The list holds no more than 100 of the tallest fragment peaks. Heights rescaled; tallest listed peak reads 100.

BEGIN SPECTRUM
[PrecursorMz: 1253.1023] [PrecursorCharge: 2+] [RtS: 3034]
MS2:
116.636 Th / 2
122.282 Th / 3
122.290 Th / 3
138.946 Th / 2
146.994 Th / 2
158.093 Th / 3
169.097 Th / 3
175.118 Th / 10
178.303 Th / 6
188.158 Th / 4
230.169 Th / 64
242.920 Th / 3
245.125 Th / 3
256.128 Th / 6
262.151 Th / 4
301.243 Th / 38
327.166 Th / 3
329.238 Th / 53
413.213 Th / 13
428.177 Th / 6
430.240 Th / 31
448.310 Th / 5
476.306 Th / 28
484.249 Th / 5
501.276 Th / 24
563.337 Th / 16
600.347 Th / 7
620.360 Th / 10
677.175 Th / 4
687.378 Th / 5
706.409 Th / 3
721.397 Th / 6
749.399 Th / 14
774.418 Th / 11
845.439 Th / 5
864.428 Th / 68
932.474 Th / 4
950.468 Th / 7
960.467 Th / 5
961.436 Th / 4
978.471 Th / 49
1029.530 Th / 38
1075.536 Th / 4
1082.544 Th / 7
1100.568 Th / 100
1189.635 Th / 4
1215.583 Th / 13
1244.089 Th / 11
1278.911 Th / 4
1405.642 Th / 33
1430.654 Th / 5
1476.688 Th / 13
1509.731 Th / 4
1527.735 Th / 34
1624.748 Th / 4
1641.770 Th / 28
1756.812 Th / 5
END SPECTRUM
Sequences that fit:
1. [TMT6plex]-VFSGEDNPSQDAPSASSVAPASR [near certain, 99%]
Calculated mass: 2504.1982 Da; Mass error: -3.3 ppm; Intensity explained: 93%; Bond coverage: 20 of 22; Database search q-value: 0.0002; Protein's organism: Mus musculus
Interpreted peaks:
y1-NH3: 158.093
int AP: 169.097
y1: 175.118
cleaved tag: 230.169
y2-NH3: 245.125
int APS: 256.128
y2: 262.151
a1: 301.243
int APSA: 327.166
b1: 329.238
y4-NH3: 413.213
int PSQD: 428.177
y4: 430.240
a2: 448.310
b2: 476.306
y5-NH3: 484.249
y5: 501.276
b3: 563.337
y6: 600.347
b4: 620.360
y7: 687.378
b5: 749.399
y8: 774.418
y9: 845.439
b6: 864.428
y10: 932.474
b7-H2O: 960.467
b7-NH3: 961.436
b7: 978.471
y11: 1029.530
b8: 1075.536
y12-H2O: 1082.544
y12: 1100.568
y13: 1215.583
prec-H2O++: 1244.089
b11: 1405.642
b12: 1476.688
y16-H2O: 1509.731
y16: 1527.735
y17-NH3: 1624.748
y17: 1641.770
y18: 1756.812

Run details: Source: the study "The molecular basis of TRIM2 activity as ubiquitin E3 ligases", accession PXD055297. The study's record names Homo sapiens and Mus musculus. Experimental condition: method: TMT isobaric labelling, high pH reversed-phase fractionation, nanoLC-MS/MS DDA; fraction: fraction 7. Digest: trypsin. Fragmentation method: HCD.